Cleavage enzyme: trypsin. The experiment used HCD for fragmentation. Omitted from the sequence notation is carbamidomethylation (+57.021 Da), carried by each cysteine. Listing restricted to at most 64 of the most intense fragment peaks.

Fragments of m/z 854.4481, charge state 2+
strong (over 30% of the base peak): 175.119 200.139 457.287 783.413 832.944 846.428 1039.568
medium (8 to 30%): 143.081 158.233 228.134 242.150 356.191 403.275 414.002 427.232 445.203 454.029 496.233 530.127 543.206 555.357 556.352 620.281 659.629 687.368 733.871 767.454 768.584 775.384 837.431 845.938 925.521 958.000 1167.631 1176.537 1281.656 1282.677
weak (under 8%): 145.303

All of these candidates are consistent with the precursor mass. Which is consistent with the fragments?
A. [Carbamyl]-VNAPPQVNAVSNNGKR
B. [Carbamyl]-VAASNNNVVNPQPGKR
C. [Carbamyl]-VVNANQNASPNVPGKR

Answer: C, [Carbamyl]-VVNANQNASPNVPGKR. Count of matched b and y ions: 3 for A, 4 for B and 14 for C.

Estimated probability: 0.99
Assigned peaks:
m/z 175.12: y_1+
m/z 457.29: y_4+
m/z 556.35: y_5+
m/z 767.45: y_7+
m/z 925.52: y_9+
m/z 1039.57: y_10+
m/z 1167.63: y_11+
m/z 1281.66: y_12+
m/z 733.87: y_14++
m/z 783.41: y_15++
m/z 143.08: b_1+
m/z 242.15: b_2+
m/z 356.19: b_3+
m/z 427.23: b_4+
m/z 845.94: parent-NH3++